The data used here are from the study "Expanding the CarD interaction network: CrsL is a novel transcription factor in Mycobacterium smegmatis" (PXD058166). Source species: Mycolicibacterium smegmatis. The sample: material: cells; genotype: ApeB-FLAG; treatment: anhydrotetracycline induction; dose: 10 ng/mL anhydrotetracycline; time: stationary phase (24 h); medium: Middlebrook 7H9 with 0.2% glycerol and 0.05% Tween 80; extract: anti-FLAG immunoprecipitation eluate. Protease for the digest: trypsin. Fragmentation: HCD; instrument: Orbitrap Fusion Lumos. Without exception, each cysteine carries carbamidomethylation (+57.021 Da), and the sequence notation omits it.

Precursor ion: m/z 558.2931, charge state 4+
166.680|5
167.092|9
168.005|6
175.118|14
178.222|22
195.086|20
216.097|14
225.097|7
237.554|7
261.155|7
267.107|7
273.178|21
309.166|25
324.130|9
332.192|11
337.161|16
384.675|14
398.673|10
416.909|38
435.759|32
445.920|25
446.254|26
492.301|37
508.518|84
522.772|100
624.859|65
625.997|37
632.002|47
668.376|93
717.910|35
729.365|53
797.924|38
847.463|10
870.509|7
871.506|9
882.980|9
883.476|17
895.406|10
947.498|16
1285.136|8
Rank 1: AAGHEAVCVSHQLPVETLRR
Probability correct: 0.99
Modifications: only the fixed ones
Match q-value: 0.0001
Source protein: Phosphoglycerate mutase (MSMEI_0944, I7G4H8)
Protein positions: 139-158
Residues the ladder does not order: H11-Q12, P14-E16, T17-R19
Assigned peaks:
m/z 522.772: y18 4+
m/z 668.376: y11 2+
m/z 508.518: y17 4+
m/z 624.859: y10 2+
m/z 632.002: y16 3+
m/z 416.909: y10 3+
m/z 797.924: y13 2+
m/z 492.301: y8 2+
m/z 717.910: y12 2+
m/z 435.759: y7 2+
m/z 446.254: y11 3+ 13C
m/z 309.166: a4
m/z 445.920: y11 3+
m/z 273.178: y4 2+
m/z 195.086: internal GH
m/z 883.476: y15 2+ 13C
m/z 947.498: y16 2+
m/z 337.161: b4
m/z 175.118: y1
m/z 398.673: b8 2+
m/z 847.463: y14 2+
m/z 895.406: b9
m/z 167.092: internal GH-CO
m/z 882.980: y15 2+
m/z 324.130: internal GHE
m/z 225.097: internal SH
m/z 870.509: y7
m/z 267.107: internal HE